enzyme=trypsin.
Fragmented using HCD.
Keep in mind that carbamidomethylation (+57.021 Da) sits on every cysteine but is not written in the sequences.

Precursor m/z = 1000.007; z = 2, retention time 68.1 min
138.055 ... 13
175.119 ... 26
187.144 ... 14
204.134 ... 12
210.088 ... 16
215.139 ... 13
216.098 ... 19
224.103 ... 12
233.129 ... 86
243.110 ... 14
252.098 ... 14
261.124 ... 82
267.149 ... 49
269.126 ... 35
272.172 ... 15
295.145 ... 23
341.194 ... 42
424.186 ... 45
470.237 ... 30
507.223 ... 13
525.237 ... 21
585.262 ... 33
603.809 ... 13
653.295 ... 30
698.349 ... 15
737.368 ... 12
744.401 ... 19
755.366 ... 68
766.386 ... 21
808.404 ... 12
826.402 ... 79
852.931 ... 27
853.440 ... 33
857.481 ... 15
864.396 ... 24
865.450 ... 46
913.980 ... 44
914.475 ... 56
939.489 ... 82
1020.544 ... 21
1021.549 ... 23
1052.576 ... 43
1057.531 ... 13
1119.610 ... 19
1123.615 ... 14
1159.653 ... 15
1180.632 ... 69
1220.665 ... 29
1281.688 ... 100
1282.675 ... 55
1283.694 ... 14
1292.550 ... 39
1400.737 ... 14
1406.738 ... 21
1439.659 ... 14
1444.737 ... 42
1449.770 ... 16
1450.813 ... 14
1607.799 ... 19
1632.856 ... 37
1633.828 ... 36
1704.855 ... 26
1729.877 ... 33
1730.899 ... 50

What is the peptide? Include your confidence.
- FFPYYTGAILAGIDEHGK | 0.99

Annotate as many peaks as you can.
204.134 [y_2] | 341.194 [y_3] | 470.237 [y_4] | 585.262 [y_5] | 698.349 [y_6] | 755.366 [y_7] | 826.402 [y_8] | 939.489 [y_9] | 1052.576 [y_10] | 1123.615 [y_11] | 1180.632 [y_12] | 1281.688 [y_13] | 1444.737 [y_14] | 1607.799 [y_15] | 1704.855 [y_16] | 852.931 [y_16 2+] | 295.145 [b_2] | 737.368 [y_7-H2O] | 808.404 [y_8-H2O] | 267.149 [a_2] | 424.186 [PYY internal] | 525.237 [PYYT internal] | 653.295 [PYYTGA internal] | 853.440 [y_16 2+ 13C]

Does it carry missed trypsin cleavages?
The peptide contains none.

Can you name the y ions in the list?
y2, y3, y4, y5, y6, y7, y8, y9, y10, y11, y12, y13, y14, y15 and y16.

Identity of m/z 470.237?
For m/z 470.237, the assignment is y_4: the last 4 residues (EHGK), charge 1+.

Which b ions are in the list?
b2.